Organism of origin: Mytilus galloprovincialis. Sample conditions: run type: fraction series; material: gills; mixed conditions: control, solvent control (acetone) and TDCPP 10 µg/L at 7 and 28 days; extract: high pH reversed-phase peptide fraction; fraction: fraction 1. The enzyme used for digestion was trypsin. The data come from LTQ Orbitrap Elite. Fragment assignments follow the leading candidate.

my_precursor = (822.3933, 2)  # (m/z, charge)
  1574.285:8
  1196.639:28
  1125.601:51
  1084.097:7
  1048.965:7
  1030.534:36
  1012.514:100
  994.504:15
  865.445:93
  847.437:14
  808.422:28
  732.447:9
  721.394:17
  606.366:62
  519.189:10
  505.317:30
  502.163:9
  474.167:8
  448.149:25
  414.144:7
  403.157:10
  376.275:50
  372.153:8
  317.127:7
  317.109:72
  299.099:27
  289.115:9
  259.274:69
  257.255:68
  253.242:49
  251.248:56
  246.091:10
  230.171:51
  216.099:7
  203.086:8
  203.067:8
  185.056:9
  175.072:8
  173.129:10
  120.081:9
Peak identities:
1012.514	y7
865.445	y6
317.109	b3
606.366	y3
230.171	tag ion
1125.601	y8
376.275	y1
505.317	y2
1196.639	y9
808.422	y5
299.099	b3-H2O
448.149	b4
721.394	y4
994.504	y7-H2O
847.437	y6-H2O
519.189	b5
246.091	int NM
502.163	b5-NH3
185.056	b2-H2O
120.081	imm F
289.115	a3
203.086	int MA
175.072	a2
203.067	b2
317.127	int NMA
Leading candidate: DSNMALFGSDTEK[TMT6plex]
How sure: confident, 99%
PTMs: a TMT 6/10/11-plex tag on K13; Theoretical neutral mass: 1642.7711 Da; Precursor error: +0.6 ppm; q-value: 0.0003; Protein match: Actin-modulator (MGAL_10B092197A, A0A8B6E885); Residues: 14-26; Protein's organism: Mytilus galloprovincialis; Measured neutral mass: 1642.772 Da; Residues whose order the peaks leave open: D1-S2